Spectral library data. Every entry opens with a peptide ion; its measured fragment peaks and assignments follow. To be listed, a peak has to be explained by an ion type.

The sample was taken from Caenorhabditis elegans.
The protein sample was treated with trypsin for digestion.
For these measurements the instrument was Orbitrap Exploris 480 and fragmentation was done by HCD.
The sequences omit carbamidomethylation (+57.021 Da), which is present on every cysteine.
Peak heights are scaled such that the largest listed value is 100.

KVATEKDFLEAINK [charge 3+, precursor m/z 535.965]
120.080	17	immonium F
129.102	100	y1-H2O
130.086	11	y1-NH3
147.112	16	y1
211.143	5	b2-NH3
244.129	7	y2-NH3
261.155	24	y2
374.237	6	y3
386.712	4	b7++
445.275	9	y4
508.280	4	b9-NH3++
529.291	5	b5
530.291	12	parent-NH3+++
574.321	16	y5
654.344	7	y11++
687.397	11	y6
689.862	17	y12++
739.391	10	y13++
834.466	7	y7
949.494	8	y8
1077.582	4	y9
Confidence in the match: high, 99%

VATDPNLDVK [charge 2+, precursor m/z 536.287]
129.101	32	y1-H2O
130.086	8	y1-NH3
143.117	60	a2
147.112	17	y1
171.112	54	b2
246.180	19	y2
272.161	6	b3
343.197	13	y6++
361.207	7	y3
369.175	6	b4-H2O
440.210	23	int DPNL
451.227	7	y8++
477.745	14	y9-H2O++
527.276	7	parent-H2O++
539.281	8	int PNLDV
685.384	100	y6
800.407	19	y7
901.457	47	y8
972.492	24	y9
Confidence in the match: high, 99%

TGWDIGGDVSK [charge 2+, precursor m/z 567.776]
129.102	13	y1-H2O
130.086	3	y1-NH3
131.080	10	a2
147.112	11	y1
159.075	14	b2
159.090	100	immonium W
216.111	3	int GW-CO
234.143	18	y2
244.105	9	int GW
302.112	17	int WD
329.143	4	int GGDV
333.213	13	y3
345.153	9	b3
359.131	10	int GWD
442.168	3	b4-H2O
448.237	3	y4
460.179	26	b4
480.225	21	y9-NH3++
505.257	8	y5
562.280	64	y6
675.363	43	y7
790.389	71	y8
976.467	11	y9
1033.485	11	y10
Confidence in the match: high, 99%